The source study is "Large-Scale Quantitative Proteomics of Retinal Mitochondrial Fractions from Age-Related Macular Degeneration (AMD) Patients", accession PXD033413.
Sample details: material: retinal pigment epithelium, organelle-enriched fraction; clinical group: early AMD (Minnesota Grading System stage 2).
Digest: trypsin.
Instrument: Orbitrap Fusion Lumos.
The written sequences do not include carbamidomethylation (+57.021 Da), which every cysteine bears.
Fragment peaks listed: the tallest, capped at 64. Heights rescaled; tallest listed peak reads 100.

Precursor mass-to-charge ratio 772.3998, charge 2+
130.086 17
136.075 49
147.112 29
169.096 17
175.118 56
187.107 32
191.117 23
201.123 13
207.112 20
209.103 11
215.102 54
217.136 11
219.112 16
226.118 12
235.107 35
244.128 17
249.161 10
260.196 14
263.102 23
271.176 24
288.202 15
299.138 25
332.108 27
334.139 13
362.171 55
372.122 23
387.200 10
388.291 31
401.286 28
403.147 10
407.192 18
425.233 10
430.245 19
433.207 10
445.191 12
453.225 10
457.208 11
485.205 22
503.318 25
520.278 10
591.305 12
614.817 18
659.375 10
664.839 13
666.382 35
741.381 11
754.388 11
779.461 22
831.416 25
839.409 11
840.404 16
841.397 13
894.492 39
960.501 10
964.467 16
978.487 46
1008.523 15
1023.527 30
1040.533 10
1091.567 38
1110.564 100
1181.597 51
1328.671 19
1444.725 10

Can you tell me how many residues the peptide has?
The peptide has 13 residues.

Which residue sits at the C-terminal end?
The residue is arginine (R).

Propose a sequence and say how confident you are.
LMAHLFGDELEIR
Certainty: 0.99
Competing matches: none

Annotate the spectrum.
175.118 is y1, 217.136 is a2, 271.176 is y2-NH3, 288.202 is y2, 425.233 is a4, 453.225 is b4, 614.817 is y10^2+, 659.375 is y5, 831.416 is y7, 978.487 is y8, 1091.567 is y9